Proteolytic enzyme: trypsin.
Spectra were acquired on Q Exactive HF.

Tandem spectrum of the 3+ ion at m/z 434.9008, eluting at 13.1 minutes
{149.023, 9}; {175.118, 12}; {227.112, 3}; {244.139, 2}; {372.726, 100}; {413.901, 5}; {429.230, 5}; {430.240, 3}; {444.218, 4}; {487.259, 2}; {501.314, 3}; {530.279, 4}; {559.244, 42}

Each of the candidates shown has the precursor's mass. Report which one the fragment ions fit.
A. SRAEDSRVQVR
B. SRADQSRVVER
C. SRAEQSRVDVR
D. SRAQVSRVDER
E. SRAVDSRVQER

Option A. Matched b and y ion counts: 8 for A, 3 for B, 5 for C, 3 for D and 3 for E.

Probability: 99%
Assignments:
| m/z | ion |
|---|---|
| 175.118 | y(1)+ +R |
| 501.314 | y(4)+ +VQV |
| 372.726 | y(6)++ +SR |
| 430.240 | y(7)++ +D |
| 530.279 | y(9)++ +AE |
| 244.139 | b(2)+ +SR |
| 444.218 | b(4)+ +AE |
| 559.244 | b(5)+ +D |
| 227.112 | b(2)-NH3+ |